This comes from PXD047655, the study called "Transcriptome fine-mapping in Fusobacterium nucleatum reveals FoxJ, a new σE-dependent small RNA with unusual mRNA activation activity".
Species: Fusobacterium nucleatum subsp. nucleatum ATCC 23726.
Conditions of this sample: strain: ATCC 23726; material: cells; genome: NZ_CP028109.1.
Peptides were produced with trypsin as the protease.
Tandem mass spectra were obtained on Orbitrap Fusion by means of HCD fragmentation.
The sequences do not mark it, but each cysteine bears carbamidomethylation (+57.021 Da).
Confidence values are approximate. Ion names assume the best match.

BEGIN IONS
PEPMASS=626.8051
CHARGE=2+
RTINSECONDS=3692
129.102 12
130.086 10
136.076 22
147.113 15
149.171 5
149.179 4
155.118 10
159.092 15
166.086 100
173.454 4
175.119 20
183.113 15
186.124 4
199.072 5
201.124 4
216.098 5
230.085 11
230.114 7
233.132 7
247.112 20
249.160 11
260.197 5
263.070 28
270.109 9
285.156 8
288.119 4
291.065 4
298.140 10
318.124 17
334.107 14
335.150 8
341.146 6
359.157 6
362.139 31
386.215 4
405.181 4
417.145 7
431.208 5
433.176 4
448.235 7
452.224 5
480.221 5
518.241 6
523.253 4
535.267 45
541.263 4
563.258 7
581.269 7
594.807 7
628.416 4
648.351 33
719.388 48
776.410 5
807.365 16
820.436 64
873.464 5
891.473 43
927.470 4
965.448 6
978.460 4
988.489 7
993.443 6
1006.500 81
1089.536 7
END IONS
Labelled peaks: 175.119 [y1]; 335.150 [y2]; 448.235 [y3]; 535.267 [y4]; 648.351 [y5]; 719.388 [y6]; 820.436 [y7]; 891.473 [y8]; 1006.500 [y9]; 247.112 [b2]; 362.139 [b3]; 433.176 [b4]; 318.124 [y2-NH3]; 431.208 [y3-NH3]; 518.241 [y4-NH3]; 873.464 [y8-H2O]; 988.489 [y9-H2O]; 1089.536 [y10-CH4SO]; 183.113 [b2-CH4SO]; 298.140 [b3-CH4SO]; 541.263 [b6-CH4SO]; 405.181 [a4]; 594.807 [precursor-CH4SO^2+]; 201.124 [internal IS]; 263.070 [internal M[+15.9949]D]; 270.109 [internal DAT-H2O]; 288.119 [internal DAT]; 334.107 [internal M[+15.9949]DA]; 359.157 [internal DATA]
Peptide call: VM[+15.9949]DATAISLCR [near certain]
Formula: C50H89N15O18S2; Error: +0.4 ppm; Cleavages seen: 9 of 10; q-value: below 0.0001; Source protein: Uridylate kinase (pyrH, Q8R6G5); Observed mass: 1251.596 Da; Order taken from the database: V1-M2